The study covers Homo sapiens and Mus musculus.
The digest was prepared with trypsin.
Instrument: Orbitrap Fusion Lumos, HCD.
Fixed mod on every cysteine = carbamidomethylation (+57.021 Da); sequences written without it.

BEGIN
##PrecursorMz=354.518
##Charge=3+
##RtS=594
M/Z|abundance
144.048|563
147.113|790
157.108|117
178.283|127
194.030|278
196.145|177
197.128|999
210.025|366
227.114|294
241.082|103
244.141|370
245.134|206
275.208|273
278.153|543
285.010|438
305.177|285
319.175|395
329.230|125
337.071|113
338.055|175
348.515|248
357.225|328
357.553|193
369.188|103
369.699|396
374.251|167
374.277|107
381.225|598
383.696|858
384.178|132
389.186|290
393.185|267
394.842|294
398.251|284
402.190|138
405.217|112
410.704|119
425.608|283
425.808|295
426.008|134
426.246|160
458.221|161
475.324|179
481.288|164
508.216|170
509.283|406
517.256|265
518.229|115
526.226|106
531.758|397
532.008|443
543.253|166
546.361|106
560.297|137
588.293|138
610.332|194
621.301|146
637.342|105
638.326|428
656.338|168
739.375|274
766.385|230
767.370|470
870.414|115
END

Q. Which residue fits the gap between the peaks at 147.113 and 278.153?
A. The gap equals 131.040 and corresponds to methionine (M), which has a residue mass of 131.040.

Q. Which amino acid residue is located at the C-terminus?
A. K, lysine.

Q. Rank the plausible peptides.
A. QIRQEEMK [95%]

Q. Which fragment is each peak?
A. 147.11 (y1), 278.15 (y2), 410.70 (y6++), 398.25 (b3), 458.22 (b7++), 389.19 (y3-H2O), 518.23 (y4-H2O), 402.19 (y6-NH3++), 381.23 (b3-NH3), 509.28 (b4-NH3), 637.34 (b5-H2O), 638.33 (b5-NH3), 319.18 (b5-H2O++), 766.39 (b6-H2O), 767.37 (b6-NH3), 383.70 (b6-H2O++), 348.52 (precursor-H2O+++), 543.25 (int. RQEE)
Likely co-fragmented peptide: SRICATVKK, charge 3, m/z 354.87; its peaks: 244.14 (b2), 275.21 (y2), 357.23 (b3), 374.28 (y3), 475.32 (y4), 517.26 (b4), 546.36 (y5), 588.29 (b5)